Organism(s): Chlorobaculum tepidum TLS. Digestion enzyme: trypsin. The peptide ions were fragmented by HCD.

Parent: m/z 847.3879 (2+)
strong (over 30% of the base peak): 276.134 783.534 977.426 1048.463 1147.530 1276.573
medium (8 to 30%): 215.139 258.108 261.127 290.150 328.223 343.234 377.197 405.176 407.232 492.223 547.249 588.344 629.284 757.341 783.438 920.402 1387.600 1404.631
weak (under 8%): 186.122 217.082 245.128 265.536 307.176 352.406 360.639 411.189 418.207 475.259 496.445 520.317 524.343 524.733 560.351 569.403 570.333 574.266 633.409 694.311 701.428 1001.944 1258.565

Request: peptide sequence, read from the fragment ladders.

Precursor neutral mass is 1692.761 Da (m/z 847.3879, charge state 2+).

y series, C-terminal residue first, counted from water plus a proton (19.018):
y? 377.197: +358.179 = a gap that this step does not resolve
y? 492.223: +115.026 = D
y? 629.284: +137.061 = H
y? 757.341: +128.057 = Q
y? 920.402: +163.061 = Y
y? 977.426: +57.024 = G
y? 1048.463: +71.037 = A
y? 1147.530: +99.067 = V
y? 1276.573: +129.043 = E
y? 1404.631: +128.058 = Q
Difference between MH+ and the last y ion: 289.14 = a gap that this step does not resolve

b series read N-terminus first; origin at a proton (1.007):
b? 290.150: +289.143 = a gap that this step does not resolve
b? 418.207: +128.057 = Q
b? 547.249: +129.042 = E

Result: <gap 289.143>QEVAGYQHD<gap 358.179>, incomplete where a mass is shown.

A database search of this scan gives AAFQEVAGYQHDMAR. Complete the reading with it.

Gap 289.143 -> AAF (289.143)
Gap 358.179 -> MAR (358.179)
Whole peptide: calculated 1692.768 Da, measured 1692.761.

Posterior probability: 99%
Fragment annotation:
- 1048.463: y9
- 977.426: y8
- 1147.530: y10
- 1276.573: y11
- 276.134: FQ internal
- 377.197: y3
- 757.341: y6
- 629.284: y5
- 405.176: FQE internal
- 290.150: b3
- 547.249: b5
- 1404.631: y12
- 258.108: QE internal
- 492.223: y4
- 920.402: y7
- 1387.600: y12-17
- 1258.565: y11-18
- 574.266: y10(2+)
- 418.207: b4
- 524.733: y9(2+)
- 694.311: y12-17(2+)